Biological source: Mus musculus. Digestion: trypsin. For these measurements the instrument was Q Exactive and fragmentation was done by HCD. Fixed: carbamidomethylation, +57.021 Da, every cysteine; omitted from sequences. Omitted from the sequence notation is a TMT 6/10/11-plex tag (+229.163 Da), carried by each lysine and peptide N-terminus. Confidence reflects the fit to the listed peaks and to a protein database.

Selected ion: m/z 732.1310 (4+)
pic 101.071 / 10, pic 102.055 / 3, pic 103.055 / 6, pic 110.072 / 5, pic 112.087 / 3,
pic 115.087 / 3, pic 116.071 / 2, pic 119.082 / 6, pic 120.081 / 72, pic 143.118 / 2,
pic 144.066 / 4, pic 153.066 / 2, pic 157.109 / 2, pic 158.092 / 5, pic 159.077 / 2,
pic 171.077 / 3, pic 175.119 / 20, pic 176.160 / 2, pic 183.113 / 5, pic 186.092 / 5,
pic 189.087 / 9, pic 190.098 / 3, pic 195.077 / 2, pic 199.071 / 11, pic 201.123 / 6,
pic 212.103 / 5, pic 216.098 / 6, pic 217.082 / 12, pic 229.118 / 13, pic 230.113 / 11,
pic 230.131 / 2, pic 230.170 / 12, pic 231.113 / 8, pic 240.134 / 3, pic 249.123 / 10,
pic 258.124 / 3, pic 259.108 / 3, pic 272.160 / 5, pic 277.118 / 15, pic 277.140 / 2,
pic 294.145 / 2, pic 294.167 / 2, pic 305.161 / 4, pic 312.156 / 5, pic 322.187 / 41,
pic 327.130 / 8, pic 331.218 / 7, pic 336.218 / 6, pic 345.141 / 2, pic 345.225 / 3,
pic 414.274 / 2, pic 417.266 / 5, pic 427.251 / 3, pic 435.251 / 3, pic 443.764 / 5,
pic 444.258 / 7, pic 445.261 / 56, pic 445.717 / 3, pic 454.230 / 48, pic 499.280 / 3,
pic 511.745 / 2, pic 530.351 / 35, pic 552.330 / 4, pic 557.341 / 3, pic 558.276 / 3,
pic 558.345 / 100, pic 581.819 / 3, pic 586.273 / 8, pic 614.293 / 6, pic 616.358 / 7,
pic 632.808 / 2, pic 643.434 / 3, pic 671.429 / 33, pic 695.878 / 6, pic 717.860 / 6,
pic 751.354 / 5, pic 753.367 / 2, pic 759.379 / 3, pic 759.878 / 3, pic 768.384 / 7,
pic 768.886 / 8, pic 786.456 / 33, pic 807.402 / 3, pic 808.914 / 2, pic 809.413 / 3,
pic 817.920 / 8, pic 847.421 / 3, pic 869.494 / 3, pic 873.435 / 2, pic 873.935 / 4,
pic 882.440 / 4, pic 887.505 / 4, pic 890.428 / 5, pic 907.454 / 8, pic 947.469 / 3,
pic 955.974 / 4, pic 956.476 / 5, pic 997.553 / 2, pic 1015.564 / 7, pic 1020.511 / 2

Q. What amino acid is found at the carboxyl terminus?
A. R (arginine).

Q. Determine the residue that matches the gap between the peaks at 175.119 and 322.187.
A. A gap of 147.068 fits phenylalanine (F), residue mass 147.068.

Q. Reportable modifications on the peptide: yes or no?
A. No, none to report.

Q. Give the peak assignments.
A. 101.071 is immonium Q, 102.055 is immonium E, 110.072 is immonium H, 112.087 is immonium R-NH3, 120.081 is immonium F, 157.109 is y1-H2O, 158.092 is y1-NH3, 159.077 is internal TG, 175.119 is y1, 183.113 is internal VT-H2O, 189.087 is internal DT-CO, 199.071 is internal DT-H2O, 201.123 is internal VT, 212.103 is internal TQ-H2O, 217.082 is internal DT, 229.118 is internal ID, 230.113 is internal TQ, 230.170 is intact tag, 249.123 is internal FE-CO, 259.108 is internal FE-H2O, 272.160 is internal TGL, 277.118 is internal FE, 294.167 is internal HR, 305.161 is y2-NH3, 322.187 is y2, 327.130 is internal DTQ-H2O, 331.218 is b1, 345.141 is internal DTQ, 417.266 is a2, 427.251 is b2-H2O, 445.261 is b2, 445.717 is y6-NH3 2+, 454.230 is y6 2+, 511.745 is y7 2+, 530.351 is a3, 558.345 is b3, 586.273 is internal HRYE, 614.293 is y4, 632.808 is y9 2+, 643.434 is a4, 671.429 is b4, 717.860 is y11 2+, 753.367 is y5-NH3, 759.379 is y12-H2O 2+, 759.878 is y12-NH3 2+, 768.384 is y12 2+, 768.886 is y12 2+ iso1, 786.456 is b5, 808.914 is y13-H2O 2+, 809.413 is y13-NH3 2+, 817.920 is y13 2+, 869.494 is b6-H2O, 873.435 is y14-H2O 2+, 873.935 is y14-H2O 2+ iso1, 882.440 is y14 2+, 887.505 is b6, 890.428 is y6-NH3, 907.454 is y6, 947.469 is y15-NH3 2+, 955.974 is y15 2+, 956.476 is y15 2+ iso1, 997.553 is b7-H2O, 1015.564 is b7

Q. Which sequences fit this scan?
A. TNIIDTQFEVTGLLEDHRYEFR, high, 99%

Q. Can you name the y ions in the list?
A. y1, y2, y4, y6, y7, y9, y11, y12, y13, y14 and y15.

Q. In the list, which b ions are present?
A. b1, b2, b3, b4, b5, b6 and b7.

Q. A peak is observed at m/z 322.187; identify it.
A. The ion observed at m/z 322.187 is y2. It represents the last 2 residues (FR), charge 1+.

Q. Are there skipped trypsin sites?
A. 1, namely after R18.